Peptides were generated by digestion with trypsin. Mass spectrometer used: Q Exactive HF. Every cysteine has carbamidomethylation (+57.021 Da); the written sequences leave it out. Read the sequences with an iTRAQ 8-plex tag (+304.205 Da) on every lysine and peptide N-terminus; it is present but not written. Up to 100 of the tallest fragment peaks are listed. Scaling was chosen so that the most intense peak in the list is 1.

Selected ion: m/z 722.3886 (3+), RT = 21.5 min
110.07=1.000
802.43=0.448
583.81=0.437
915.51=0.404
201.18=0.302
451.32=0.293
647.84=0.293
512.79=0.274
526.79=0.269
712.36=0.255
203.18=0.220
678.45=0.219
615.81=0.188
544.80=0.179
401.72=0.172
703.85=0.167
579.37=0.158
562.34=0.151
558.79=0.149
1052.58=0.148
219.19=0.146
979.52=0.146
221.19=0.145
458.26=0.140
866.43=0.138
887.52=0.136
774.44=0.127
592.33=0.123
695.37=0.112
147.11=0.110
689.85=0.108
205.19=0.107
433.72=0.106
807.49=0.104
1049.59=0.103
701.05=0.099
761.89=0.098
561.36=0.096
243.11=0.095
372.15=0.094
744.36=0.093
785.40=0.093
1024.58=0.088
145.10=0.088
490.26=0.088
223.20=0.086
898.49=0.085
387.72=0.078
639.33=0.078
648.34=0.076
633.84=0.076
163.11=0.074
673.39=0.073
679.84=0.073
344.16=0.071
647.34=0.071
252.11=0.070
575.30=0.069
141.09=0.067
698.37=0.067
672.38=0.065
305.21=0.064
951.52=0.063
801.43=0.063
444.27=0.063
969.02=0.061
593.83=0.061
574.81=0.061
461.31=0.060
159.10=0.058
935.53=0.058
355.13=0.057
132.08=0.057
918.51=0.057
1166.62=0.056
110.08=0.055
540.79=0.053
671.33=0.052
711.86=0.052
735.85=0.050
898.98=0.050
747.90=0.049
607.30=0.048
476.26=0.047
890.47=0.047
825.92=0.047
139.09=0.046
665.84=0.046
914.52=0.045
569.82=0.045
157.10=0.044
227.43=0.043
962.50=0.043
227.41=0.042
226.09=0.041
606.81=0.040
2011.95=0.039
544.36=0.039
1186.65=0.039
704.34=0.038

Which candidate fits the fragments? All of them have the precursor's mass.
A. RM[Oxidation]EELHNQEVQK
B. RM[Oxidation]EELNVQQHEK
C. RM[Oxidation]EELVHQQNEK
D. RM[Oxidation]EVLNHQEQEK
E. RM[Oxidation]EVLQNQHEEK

RM[Oxidation]EELHNQEVQK, choice A. Matched b and y fragment ions: 17 for A, 8 for B, 8 for C, 2 for D and 3 for E.

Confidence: 99%
Fragment annotation: 451.32 y1, 579.37 y2, 678.45 y3, 807.49 y4, 935.53 y5, 1049.59 y6, 1186.65 y7, 593.83 y7++, 461.31 b1, 866.43 b4, 433.72 b4++, 979.52 b5, 490.26 b5++, 558.79 b6++, 615.81 b7++, 679.84 b8++, 744.36 b9++, 561.36 y2-H2O, 562.34 y2-NH3, 918.51 y5-NH3, 673.39 b3-CH4SO, 802.43 b4-CH4SO, 915.51 b5-CH4SO, 962.50 b5-NH3, 1052.58 b6-CH4SO, 1166.62 b7-CH4SO, 606.81 b7-H2O++, 607.30 b7-NH3++, 671.33 b8-NH3++, 735.85 b9-NH3++, 951.52 a5, 701.05 precursor-CH4SO+++, 372.15 int(NQE), 110.07 imm H